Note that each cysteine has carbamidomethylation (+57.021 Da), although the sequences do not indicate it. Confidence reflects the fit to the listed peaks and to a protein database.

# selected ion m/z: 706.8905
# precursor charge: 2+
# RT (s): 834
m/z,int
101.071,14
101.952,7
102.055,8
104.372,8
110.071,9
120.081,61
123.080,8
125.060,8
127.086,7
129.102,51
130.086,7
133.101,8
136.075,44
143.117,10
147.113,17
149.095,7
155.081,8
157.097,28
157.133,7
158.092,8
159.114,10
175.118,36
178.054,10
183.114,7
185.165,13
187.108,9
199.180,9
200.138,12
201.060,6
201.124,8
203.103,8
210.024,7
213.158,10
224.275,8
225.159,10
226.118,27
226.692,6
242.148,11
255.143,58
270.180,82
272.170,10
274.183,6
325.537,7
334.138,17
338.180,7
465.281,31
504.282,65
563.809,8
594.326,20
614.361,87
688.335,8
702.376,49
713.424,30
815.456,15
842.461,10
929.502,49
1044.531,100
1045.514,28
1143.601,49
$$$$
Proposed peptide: GVIVDSEVPQITR - near certain, 99%
Modified residues: none | Formula: C61H105N17O21 | Calculated monoisotopic mass: 1411.7671 Da | Matched intensity: 48% | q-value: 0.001 | Protein's organism: Dictyostelium discoideum | Observed mass: 1411.766 Da | Order taken from the database: G1-V2, P9-T12
Assigned peaks: y9 1044.531, y5 614.361, b3 270.180, a2 129.102, y10 1143.601, y8 929.502, y1 175.118, y6 713.424, b2 157.097, internal-PQ 226.118, immonium Q 101.071, internal-VI-CO 185.165, internal-QI 242.148, internal-VI 213.158, y7 842.461, y1-NH3 158.092, immonium E 102.055

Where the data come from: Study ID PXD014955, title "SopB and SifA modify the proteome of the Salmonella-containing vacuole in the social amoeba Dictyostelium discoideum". Species in the dataset: Dictyostelium discoideum and Salmonella enterica subsp. enterica serovar Typhimurium str. 14028S. The sample: fraction: gel slice 1. Proteolysis: trypsin. Data were collected with HCD fragmentation on Q Exactive.